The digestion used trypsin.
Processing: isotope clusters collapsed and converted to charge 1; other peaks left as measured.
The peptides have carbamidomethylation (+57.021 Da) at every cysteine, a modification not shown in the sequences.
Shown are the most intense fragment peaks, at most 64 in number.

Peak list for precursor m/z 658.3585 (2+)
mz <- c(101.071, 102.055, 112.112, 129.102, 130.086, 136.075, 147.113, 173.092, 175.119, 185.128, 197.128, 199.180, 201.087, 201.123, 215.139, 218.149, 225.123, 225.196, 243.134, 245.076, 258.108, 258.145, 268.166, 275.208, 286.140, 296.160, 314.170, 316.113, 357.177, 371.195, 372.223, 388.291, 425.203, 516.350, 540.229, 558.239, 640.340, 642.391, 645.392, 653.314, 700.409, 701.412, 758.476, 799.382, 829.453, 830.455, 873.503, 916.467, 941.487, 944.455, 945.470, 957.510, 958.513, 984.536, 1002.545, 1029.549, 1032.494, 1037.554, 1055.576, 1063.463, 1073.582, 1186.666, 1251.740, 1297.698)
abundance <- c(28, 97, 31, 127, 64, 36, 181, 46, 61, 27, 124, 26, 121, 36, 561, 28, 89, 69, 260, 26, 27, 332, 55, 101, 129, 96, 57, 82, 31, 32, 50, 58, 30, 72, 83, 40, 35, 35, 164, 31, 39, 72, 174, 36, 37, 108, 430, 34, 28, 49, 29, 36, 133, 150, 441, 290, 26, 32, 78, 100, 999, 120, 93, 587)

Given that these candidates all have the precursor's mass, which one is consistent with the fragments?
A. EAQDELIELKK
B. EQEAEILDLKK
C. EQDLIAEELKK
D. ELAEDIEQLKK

ELAEDIEQLKK, choice D.

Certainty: confident, 99%
Fragment annotation: 101.071 -> imm(Q), 102.055 -> a1, 129.102 -> y1-H2O, 130.086 -> y1-NH3, 147.113 -> y1, 173.092 -> int(AE-CO), 185.128 -> int(LA), 201.087 -> int(AE), 215.139 -> a2, 225.123 -> b2-H2O, 243.134 -> b2, 245.076 -> int(ED), 258.108 -> int(EQ), 275.208 -> y2, 296.160 -> b3-H2O, 314.170 -> b3, 316.113 -> int(AED), 388.291 -> y3, 425.203 -> b4-H2O, 516.350 -> y4, 540.229 -> b5-H2O, 558.239 -> b5, 645.392 -> y5, 653.314 -> b6-H2O, 758.476 -> y6, 873.503 -> y7, 984.536 -> y8-H2O, 1002.545 -> y8, 1055.576 -> y9-H2O, 1073.582 -> y9, 1186.666 -> y10